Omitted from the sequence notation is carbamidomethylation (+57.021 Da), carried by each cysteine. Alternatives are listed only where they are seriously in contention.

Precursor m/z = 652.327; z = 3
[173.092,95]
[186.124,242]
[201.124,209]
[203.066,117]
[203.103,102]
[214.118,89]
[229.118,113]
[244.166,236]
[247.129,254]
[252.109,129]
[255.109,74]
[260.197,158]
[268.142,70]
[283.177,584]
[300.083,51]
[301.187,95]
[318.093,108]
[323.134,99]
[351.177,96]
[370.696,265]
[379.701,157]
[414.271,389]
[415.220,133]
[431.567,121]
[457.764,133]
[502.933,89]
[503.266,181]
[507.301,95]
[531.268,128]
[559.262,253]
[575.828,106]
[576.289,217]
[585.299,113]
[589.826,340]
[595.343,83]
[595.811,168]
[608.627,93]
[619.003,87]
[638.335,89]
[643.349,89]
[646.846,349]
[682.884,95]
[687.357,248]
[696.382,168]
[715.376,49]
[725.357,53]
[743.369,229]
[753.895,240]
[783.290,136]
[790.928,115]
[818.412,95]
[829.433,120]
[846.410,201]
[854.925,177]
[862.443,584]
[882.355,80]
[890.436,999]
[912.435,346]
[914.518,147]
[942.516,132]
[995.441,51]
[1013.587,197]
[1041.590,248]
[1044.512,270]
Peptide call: (pyro)-QRAGYKAAIVHNVDSDDL
Assignment confidence: high
Mods: cyclisation to pyroglutamate on the N-terminus
Share of listed intensity explained: 40%
Bonds covered: 13 of 17
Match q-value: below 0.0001
Precursor neutral mass: 1953.959 Da
Order not fixed by the main ion series: Q1-R2, A3-Y5, S15-D16
Matched peaks: y(2) = 247.129; b(2) = 268.142; b(5) = 559.262; b(6) = 687.357; b(7)++ = 379.701; b(8) = 829.433; b(8)++ = 415.220; b(9) = 942.516; b(10) = 1041.590; b(11)++ = 589.826; b(12)++ = 646.846; b(13)++ = 696.382; b(14)++ = 753.895; b(16)++ = 854.925; b(17)++ = 912.435; y(2)-H2O = 229.118; y(9)-H2O = 995.441; b(7)-H2O++ = 370.696; b(12)-NH3++ = 638.335; b(16)-NH3++ = 846.410; a(5) = 531.268; a(9) = 914.518; a(10) = 1013.587; DSD-H2O internal = 300.083; DSD internal = 318.093; VHN internal = 351.177

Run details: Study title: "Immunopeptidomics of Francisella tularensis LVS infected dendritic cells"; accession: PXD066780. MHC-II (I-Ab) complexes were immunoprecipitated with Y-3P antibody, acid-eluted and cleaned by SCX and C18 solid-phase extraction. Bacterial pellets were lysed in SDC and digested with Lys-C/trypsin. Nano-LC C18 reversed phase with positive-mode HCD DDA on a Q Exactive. Digestion: none; peptides measured without protease treatment. Mass spectrometer: Q Exactive.